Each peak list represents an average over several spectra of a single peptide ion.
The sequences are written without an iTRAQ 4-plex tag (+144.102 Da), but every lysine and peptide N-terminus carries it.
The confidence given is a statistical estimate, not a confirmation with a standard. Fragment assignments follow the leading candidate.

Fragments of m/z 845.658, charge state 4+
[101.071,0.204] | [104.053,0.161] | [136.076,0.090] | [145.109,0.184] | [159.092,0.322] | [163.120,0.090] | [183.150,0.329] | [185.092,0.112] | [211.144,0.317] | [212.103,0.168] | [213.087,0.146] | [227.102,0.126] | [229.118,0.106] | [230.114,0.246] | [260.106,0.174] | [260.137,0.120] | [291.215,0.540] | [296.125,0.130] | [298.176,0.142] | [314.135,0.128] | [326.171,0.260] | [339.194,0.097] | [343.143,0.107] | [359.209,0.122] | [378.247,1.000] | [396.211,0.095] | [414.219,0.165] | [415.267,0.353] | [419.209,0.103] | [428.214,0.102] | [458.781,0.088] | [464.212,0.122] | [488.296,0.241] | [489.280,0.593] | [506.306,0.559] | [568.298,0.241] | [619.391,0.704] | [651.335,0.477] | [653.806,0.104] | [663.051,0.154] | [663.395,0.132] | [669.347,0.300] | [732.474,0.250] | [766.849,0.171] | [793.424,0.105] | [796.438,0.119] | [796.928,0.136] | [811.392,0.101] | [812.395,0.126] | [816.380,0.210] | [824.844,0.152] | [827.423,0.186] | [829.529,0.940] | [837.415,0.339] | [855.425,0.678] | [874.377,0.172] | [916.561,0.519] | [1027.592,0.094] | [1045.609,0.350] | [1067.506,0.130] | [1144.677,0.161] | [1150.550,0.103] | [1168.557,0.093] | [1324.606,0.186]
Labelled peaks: 291.22 -> y1, 378.25 -> y2, 506.31 -> y3, 619.39 -> y4, 732.47 -> y5, 829.53 -> y6, 415.27 -> y6(2+), 916.56 -> y7, 458.78 -> y7(2+), 1045.61 -> y8, 1144.68 -> y9, 339.19 -> b2, 568.30 -> b4, 669.35 -> b5, 855.43 -> b6, 428.21 -> b6(2+), 1067.51 -> b8, 1168.56 -> b9, 824.84 -> b13(2+), 874.38 -> b14(2+), 488.30 -> y3-H2O, 489.28 -> y3-NH3, 1027.59 -> y8-H2O, 651.34 -> b5-H2O, 326.17 -> b5-H2O(2+), 837.42 -> b6-H2O, 419.21 -> b6-H2O(2+), 1150.55 -> b9-H2O, 827.42 -> a6, 183.15 -> int PL-CO, 185.09 -> int SP, 211.14 -> int PL, 212.10 -> int TQ-H2O, 213.09 -> int PD, 227.10 -> int PE, 229.12 -> int EV, 230.11 -> int TQ, 260.11 -> int MQ, 296.13 -> int PDT-H2O, 298.18 -> int SPL, 314.14 -> int PDT, 101.07 -> Q immonium, 104.05 -> M immonium, 159.09 -> W immonium, 145.11 -> cleaved tag
Best match: GHTQTWPDTSS[+79.9663]PEVMQTQVESPLLQSK, probability 0.75; or GHTQTWPDTS[+79.9663]SPEVMQTQVESPLLQSK, probability 0.20
The fragments leave the site open.
Protein match: Serine/arginine repetitive matrix protein 2 (Srrm2, Q8BTI8); Protein's organism: Mus musculus

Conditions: In terms of species, the sample is from Mus musculus. For these spectra the fragmentation method was HCD.